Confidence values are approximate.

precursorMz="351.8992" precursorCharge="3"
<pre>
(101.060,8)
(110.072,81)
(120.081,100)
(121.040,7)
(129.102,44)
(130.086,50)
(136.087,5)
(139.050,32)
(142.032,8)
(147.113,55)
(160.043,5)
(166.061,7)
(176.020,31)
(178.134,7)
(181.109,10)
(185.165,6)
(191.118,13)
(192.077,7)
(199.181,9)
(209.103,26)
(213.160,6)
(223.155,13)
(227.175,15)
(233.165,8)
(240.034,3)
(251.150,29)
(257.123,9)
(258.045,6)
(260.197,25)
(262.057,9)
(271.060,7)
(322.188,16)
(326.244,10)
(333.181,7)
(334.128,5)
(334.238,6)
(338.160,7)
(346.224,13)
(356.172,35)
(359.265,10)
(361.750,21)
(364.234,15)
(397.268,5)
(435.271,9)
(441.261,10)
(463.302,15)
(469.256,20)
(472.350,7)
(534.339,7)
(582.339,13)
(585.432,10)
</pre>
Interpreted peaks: 147.113 is y1; 260.197 is y2; 359.265 is y3; 472.350 is y4; 585.432 is y5; 361.750 is y6(2+); 397.268 is y7(2+); 469.256 is b4; 582.339 is b5; 129.102 is y1-H2O; 130.086 is y1-NH3; 233.165 is a2; 441.261 is a4; 346.224 is prec-NH3(3+); 181.109 is AH-CO internal; 185.165 is IV-CO internal; 199.181 is LI-CO internal; 209.103 is AH internal; 213.160 is IV internal; 223.155 is HL-CO internal; 227.175 is LI internal; 251.150 is HL internal; 322.188 is AHL internal; 326.244 is LIV internal; 356.172 is FAH internal; 364.234 is HLI internal; 435.271 is AHLI internal; 463.302 is HLIV internal; 110.072 is H immonium; 120.081 is F immonium
Assignment: IFAHLIVLK
Confidence: 0.99
Molecular formula: C53H88N12O10; Bond coverage: 7 of 8; Protein: Alpha-1-acid glycoprotein (Orm1, P02764); Measured neutral mass: 1052.676 Da; Stretches of unproven order: I1-F2

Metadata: The sample material stems from Rattus norvegicus. Recorded for this sample: method: nanoLC-MS/MS, data-dependent acquisition, label-free. Cleaved with trypsin.